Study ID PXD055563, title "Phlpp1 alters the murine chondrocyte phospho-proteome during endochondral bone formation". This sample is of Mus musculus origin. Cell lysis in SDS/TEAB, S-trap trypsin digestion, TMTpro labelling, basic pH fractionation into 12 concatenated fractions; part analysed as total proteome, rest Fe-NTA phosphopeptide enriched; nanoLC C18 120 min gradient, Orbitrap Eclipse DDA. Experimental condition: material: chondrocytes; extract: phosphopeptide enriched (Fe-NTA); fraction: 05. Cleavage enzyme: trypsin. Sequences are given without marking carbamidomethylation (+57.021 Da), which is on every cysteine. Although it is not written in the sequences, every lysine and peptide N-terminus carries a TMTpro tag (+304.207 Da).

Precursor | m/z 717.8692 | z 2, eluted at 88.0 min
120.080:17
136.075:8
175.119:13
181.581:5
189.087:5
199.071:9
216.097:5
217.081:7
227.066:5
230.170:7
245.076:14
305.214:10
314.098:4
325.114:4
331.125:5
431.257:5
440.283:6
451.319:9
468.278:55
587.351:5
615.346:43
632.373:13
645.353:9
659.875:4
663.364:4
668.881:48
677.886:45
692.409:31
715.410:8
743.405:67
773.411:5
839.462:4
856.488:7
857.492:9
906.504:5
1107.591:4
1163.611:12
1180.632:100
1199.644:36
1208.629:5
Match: GS[Phospho]VDQYLLR (99%)
Mods: phosphorylation on S2; Calculated monoisotopic mass: 1433.7240 Da; Matched intensity: 20%; Bonds covered: 3 of 8; Taxon: Mus musculus; Observed mass: 1433.724 Da
Ion assignments: 136.075 Y immonium | 175.119 y1 | 305.214 cleaved tag | 431.257 b2-98 | 645.353 b4-98 | 668.881 parent-98^2 | 692.409 y5 | 773.411 b5-98 | 906.504 y7